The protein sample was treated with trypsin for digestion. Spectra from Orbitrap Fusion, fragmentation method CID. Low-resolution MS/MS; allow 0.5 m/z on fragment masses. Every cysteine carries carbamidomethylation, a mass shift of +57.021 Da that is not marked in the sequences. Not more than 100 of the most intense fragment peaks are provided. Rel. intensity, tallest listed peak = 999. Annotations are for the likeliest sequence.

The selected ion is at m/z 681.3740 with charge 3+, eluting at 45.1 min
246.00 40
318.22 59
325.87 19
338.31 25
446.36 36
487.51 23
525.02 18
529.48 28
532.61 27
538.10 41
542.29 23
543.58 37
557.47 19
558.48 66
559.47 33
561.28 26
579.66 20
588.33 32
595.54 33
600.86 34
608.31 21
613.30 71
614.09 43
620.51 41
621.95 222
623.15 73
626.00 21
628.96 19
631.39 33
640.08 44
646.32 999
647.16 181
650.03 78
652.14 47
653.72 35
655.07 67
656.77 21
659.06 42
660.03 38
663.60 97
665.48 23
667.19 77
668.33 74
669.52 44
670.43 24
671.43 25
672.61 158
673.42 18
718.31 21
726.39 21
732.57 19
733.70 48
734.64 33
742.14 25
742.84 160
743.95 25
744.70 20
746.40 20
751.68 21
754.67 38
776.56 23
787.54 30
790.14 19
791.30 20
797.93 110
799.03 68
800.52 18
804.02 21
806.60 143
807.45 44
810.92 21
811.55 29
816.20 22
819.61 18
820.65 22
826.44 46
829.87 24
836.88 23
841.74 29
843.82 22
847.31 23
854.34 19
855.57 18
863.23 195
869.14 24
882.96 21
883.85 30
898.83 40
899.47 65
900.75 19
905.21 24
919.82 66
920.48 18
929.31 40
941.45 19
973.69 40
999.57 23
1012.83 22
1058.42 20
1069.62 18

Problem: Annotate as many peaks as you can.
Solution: 621.95 = y11^2, 863.23 = y15^2, 742.84 = y13^2, 806.60 = y14^2, 318.22 = b3, 446.36 = y4, 561.28 = y5, 1069.62 = b10

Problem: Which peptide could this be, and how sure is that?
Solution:
#1 GFLLQQLPGDRQKDAEAR, probability 0.99

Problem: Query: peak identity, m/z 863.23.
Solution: The peak at m/z 863.23 comes from y15^2, that is, the last 15 residues (LQQLPGDRQKDAEAR), charge 2+.